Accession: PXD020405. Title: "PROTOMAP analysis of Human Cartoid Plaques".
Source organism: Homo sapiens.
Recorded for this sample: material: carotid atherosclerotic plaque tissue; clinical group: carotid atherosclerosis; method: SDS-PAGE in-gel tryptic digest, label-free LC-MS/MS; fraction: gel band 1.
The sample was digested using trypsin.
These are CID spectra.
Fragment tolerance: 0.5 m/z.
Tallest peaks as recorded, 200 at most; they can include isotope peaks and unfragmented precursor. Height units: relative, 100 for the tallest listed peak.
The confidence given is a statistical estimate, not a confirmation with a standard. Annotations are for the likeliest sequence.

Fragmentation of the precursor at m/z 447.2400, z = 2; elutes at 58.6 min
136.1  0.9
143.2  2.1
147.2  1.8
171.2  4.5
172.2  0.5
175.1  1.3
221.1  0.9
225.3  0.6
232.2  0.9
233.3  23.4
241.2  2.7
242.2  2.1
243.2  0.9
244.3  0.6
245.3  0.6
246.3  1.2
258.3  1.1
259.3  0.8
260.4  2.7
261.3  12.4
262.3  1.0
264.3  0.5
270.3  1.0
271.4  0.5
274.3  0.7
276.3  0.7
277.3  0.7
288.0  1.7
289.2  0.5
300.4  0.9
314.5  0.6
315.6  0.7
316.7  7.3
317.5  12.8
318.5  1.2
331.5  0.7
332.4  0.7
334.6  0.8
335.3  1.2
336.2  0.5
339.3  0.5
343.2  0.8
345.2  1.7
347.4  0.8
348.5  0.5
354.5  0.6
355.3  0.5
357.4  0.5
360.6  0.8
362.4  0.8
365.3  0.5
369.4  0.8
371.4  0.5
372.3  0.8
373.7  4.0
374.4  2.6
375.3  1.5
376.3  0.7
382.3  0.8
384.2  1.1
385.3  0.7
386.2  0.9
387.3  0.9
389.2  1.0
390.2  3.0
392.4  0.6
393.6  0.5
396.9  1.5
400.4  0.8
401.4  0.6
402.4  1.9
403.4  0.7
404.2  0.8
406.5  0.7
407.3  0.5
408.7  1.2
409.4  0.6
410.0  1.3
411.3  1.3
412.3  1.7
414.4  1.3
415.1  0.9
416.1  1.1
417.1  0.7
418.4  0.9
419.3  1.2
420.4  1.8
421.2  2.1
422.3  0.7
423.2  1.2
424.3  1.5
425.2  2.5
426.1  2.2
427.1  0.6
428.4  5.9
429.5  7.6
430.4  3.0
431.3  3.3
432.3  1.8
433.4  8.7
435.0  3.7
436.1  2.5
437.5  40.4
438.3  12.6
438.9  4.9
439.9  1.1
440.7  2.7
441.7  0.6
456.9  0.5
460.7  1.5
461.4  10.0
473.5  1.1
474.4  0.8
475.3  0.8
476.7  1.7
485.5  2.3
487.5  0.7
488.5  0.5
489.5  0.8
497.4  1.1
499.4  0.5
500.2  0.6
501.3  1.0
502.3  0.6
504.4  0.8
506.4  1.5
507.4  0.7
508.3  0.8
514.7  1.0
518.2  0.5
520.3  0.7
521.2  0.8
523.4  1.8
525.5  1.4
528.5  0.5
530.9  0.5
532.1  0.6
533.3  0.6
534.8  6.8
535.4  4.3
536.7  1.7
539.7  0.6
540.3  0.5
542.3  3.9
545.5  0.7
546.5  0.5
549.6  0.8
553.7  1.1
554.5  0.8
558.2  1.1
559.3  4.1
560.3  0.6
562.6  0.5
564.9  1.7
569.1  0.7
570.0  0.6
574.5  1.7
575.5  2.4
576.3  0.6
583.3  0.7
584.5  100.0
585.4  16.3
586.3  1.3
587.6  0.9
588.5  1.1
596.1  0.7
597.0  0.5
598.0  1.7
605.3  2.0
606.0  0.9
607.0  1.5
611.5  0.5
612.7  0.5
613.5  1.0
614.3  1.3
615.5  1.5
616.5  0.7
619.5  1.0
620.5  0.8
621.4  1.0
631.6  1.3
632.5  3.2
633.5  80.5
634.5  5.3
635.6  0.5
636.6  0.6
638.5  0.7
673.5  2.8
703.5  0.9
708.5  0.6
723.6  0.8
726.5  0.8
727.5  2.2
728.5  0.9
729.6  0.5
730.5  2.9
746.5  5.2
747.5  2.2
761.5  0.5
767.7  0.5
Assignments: 260.4 -> y2+, 374.4 -> y3+, 461.4 -> y4+, 633.5 -> y5+, 317.5 -> y5++, 746.5 -> y6+, 261.3 -> b2+, 433.4 -> b3+, 747.5 -> b6+, 730.5 -> b6-NH3+, 233.3 -> a2+
Peptide call: FLD(cam)SNIK (probable)
Mods: carbamidomethylation on D3
Molecular formula: C40H64N10O13
Precursor mass error: +0.0 ppm
Backbone bonds with an ion: 6 of 6
From protein: Apolipoprotein B-100 (APOB, P04114)
Protein positions: 1430-1436
Taxon: Homo sapiens
Measured neutral mass: 892.465 Da
Stretches of unproven order: none